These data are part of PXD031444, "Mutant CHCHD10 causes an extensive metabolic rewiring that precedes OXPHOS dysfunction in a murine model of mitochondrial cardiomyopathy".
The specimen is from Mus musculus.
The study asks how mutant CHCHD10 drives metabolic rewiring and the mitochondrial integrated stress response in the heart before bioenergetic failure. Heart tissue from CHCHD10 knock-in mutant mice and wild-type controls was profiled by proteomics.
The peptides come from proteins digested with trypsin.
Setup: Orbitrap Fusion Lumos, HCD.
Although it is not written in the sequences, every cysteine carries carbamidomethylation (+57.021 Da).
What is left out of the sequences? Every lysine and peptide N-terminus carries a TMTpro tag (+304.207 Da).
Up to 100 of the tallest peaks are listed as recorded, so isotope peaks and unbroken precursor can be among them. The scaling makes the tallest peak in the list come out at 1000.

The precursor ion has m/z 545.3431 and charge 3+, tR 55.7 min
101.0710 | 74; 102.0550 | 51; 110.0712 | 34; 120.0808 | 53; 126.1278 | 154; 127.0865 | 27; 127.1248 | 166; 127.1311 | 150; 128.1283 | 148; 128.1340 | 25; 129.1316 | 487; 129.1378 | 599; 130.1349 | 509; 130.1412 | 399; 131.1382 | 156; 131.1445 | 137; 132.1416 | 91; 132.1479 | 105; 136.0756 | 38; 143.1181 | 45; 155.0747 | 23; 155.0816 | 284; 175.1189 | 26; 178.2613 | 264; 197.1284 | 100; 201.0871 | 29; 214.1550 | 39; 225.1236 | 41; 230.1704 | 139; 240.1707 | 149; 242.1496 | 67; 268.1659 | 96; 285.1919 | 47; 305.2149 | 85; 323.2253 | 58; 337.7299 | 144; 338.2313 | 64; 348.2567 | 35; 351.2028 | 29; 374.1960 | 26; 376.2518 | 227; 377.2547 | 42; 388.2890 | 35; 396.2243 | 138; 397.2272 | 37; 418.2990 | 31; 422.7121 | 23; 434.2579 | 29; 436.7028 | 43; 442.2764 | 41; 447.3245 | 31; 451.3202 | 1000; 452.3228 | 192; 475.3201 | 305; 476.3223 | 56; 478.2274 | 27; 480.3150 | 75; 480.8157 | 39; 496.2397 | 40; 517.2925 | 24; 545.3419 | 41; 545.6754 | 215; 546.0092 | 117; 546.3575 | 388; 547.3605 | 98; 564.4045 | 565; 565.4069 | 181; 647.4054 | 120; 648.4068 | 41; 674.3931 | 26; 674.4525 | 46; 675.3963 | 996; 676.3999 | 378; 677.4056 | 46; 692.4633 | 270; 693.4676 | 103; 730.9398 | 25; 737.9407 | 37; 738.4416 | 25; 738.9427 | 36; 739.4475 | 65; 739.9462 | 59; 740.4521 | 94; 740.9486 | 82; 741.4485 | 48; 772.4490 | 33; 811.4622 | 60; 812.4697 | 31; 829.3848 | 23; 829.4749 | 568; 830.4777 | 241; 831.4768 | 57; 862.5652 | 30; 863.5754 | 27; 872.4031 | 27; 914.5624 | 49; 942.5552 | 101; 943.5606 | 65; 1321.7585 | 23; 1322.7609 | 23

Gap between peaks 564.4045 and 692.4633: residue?
Observed difference: 128.0588. Matching residue: glutamine (Q). Residue mass: 128.0586.

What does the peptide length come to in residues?
Peptide length = 10 residues.

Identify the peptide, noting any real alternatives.
1. AVAEPGIQLK (confidence 99%)

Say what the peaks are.
101.07	immonium Q
102.06	immonium E
126.13	reporter
127.09	internal PG-CO
127.12	reporter
127.13	reporter
128.13	reporter
128.13	reporter
129.13	reporter
129.14	reporter
130.13	reporter
130.14	reporter
131.14	reporter
131.14	reporter
132.14	reporter
132.15	reporter
155.08	internal PG
201.09	internal AE
214.16	internal IQ-CO
242.15	internal IQ
268.17	internal PGI
305.21	tag ion
348.26	a1
376.25	b1
377.25	b1 iso1
396.22	internal PGIQ
397.23	internal PGIQ iso1
447.32	a2
451.32	y1
452.32	y1 iso1
475.32	b2
476.32	b2 iso1
480.32	y6++
480.82	y6++ iso1
545.34	prec+++
564.40	y2
565.41	y2 iso1
647.41	a4
648.41	a4 iso1
674.45	y3-H2O
675.40	b4
676.40	b4 iso1
677.41	b4 iso2
692.46	y3
693.47	y3 iso1
772.45	b5
811.46	b6-H2O
812.47	b6-H2O iso1
829.47	b6
830.48	b6 iso1
831.48	b6 iso2
862.57	y5
863.58	y5 iso1
914.56	a7
942.56	b7
943.56	b7 iso1

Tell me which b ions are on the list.
b1, b2, b4, b5, b6 and b7.

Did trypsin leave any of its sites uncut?
No missed sites.